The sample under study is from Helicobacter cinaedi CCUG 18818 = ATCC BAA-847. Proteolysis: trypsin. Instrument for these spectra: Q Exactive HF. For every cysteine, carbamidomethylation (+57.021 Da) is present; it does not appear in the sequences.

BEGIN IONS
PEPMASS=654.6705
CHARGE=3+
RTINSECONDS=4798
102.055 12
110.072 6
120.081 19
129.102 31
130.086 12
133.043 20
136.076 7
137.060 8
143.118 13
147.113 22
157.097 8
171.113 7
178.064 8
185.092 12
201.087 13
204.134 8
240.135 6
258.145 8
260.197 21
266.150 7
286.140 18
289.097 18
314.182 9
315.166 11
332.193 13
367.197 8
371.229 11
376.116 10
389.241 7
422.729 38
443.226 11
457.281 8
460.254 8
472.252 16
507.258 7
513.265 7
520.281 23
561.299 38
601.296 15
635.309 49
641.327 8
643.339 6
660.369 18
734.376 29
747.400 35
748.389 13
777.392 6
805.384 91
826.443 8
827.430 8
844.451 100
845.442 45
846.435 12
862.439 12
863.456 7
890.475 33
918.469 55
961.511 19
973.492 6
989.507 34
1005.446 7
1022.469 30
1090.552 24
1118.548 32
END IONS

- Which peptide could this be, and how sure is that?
  SRLDEFGLAEPSVTQQGK
Estimated probability: 99%

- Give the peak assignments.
  102.055,immonium E
120.081,immonium F
129.102,y1-H2O
130.086,y1-NH3
143.118,int. GL-CO
147.113,y1
157.097,int. PS-CO
171.113,int. GL
185.092,int. PS
201.087,int. AE
204.134,y2
314.182,y3-H2O
315.166,y3-NH3
332.193,y3
422.729,y8^2+
443.226,y4-NH3
460.254,y4
472.252,b4
513.265,int. PSVTQ
561.299,y5
601.296,b5
641.327,int. PSVTQQ
643.339,y6-NH3
660.369,y6
747.400,y7
777.392,a7
805.384,b7
826.443,y8-H2O
827.430,y8-NH3
844.451,y8
890.475,a8
918.469,b8
961.511,a9
973.492,y9
989.507,b9
1090.552,a10
1118.548,b10

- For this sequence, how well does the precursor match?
  m/z (calc) = 654.6691; error = +2.2 ppm.